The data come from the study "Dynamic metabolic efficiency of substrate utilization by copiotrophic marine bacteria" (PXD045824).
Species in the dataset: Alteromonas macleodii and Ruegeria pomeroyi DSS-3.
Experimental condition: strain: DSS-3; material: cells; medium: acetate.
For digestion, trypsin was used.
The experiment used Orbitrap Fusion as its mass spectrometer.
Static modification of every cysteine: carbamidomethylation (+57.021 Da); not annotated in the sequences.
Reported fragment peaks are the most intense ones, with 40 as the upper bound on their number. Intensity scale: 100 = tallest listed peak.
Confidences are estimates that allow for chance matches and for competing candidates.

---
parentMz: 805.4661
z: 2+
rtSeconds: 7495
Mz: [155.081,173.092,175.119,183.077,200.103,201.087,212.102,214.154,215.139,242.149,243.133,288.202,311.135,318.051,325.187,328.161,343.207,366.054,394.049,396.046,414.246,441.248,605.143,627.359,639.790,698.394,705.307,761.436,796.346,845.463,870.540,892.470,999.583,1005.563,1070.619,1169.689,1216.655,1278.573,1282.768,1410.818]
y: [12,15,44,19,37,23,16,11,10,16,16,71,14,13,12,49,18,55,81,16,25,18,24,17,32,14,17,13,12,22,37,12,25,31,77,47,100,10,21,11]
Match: AQQLVAEGALLLDLR
How sure: near certain, 99%
Modifications: none | Chemical formula: C71H124N20O22 | Error: -1.4 ppm | Share of listed intensity explained: 49% | Backbone bonds with an ion: 8 of 14 | Measured neutral mass: 1608.918 Da
Assignments: [(173.092, "internal AE-CO"), (175.119, "y1+"), (183.077, "b2-NH3+"), (200.103, "b2+"), (201.087, "internal AE"), (214.154, "internal QL-CO"), (242.149, "internal QL"), (288.202, "y2+"), (311.135, "b3-NH3+"), (328.161, "b3+"), (441.248, "b4+"), (761.436, "y14-NH3++"), (870.540, "y8+"), (999.583, "y9+"), (1070.619, "y10+"), (1169.689, "y11+"), (1282.768, "y12+"), (1410.818, "y13+")]